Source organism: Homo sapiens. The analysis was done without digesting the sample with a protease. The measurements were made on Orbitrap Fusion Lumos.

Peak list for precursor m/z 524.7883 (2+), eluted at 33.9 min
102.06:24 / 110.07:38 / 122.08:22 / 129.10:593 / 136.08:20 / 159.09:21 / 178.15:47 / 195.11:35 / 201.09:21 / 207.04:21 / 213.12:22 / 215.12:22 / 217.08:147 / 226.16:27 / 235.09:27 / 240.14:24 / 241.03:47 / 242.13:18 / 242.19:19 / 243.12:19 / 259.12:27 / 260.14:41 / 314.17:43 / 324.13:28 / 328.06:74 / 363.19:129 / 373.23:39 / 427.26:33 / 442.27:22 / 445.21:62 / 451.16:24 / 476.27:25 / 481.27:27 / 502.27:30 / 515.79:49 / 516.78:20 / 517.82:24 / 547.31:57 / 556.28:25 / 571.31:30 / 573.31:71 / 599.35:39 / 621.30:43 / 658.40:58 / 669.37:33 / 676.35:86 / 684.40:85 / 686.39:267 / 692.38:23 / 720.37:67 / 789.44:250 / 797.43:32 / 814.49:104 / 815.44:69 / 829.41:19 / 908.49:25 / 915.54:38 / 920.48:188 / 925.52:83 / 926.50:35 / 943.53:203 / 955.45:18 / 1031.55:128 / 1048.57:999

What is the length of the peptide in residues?
The peptide is 9 residues long.

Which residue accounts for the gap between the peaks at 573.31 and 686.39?
Taking the difference yields 113.08, in agreement with leucine or isoleucine (L/I), residue mass 113.08.

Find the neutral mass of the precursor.
1047.562 Da, calculated as (m/z − 1.00728) × 2.

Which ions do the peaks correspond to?
1048.57 parent | 686.39 b6 | 789.44 y7 | 943.53 b8 | 920.48 y8 | 217.08 y2-H2O | 363.19 y3 | 814.49 b7 | 676.35 y6 | 925.52 b8-H2O | 573.31 b5 | 445.21 internal MIEA | 658.40 a6 | 547.31 y5 | 515.79 parent-H2O^2 | 314.17 internal IEA | 260.14 b2 | 373.23 b3 | 915.54 a8 | 926.50 b8-NH3 | 669.37 b6-NH3 | 427.26 internal IEAI | 502.27 b4 | 235.09 y2 | 476.27 y4 | 556.28 b5-NH3 | 102.06 E immonium | 442.27 internal EAIK | 243.12 b2-NH3 | 242.13 b2-H2O

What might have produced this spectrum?
KMIEAIKES 0.99